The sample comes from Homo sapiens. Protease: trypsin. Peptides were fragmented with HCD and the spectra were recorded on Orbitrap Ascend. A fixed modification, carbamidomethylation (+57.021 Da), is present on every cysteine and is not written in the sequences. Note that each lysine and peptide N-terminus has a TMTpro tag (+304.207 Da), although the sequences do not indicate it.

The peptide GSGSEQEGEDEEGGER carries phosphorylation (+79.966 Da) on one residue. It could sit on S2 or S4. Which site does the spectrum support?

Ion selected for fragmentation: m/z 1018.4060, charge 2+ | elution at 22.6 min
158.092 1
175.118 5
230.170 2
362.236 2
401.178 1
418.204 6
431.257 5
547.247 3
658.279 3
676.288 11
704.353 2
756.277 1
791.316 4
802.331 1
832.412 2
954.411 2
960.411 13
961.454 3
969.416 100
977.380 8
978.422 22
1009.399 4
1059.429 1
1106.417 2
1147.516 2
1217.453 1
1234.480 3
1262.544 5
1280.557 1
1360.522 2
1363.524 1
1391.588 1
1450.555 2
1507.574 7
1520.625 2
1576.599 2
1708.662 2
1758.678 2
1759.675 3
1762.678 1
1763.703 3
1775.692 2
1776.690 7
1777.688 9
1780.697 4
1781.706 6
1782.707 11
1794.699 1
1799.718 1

A modification at S2 accounts for y(13) at 1450.555 and y(14) at 1507.574, whereas one at S4 does not. The location is S2: GS[Phospho]GSEQEGEDEEGGER.

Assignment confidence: very strong
Ion assignments: 175.118 is y(1), 418.204 is y(4), 547.247 is y(5), 676.288 is y(6), 791.316 is y(7), 977.380 is y(9), 1106.417 is y(10), 1234.480 is y(11), 1363.524 is y(12), 1450.555 is y(13), 1507.574 is y(14), 362.236 is b(1), 802.331 is b(5), 1059.429 is b(7), 1360.522 is b(10), 158.092 is y(1)-NH3, 401.178 is y(4)-NH3, 658.279 is y(6)-H2O, 1217.453 is y(11)-NH3, 1576.599 is y(15)-H3PO4, 431.257 is b(2)-H3PO4, 704.353 is b(5)-H3PO4, 832.412 is b(6)-H3PO4, 961.454 is b(7)-H3PO4, 1147.516 is b(9)-H3PO4, 1262.544 is b(10)-H3PO4, 1391.588 is b(11)-H3PO4, 1520.625 is b(12)-H3PO4, 1763.703 is b(15)-H3PO4, 969.416 is parent-H3PO4 2+, 1009.399 is parent-H2O 2+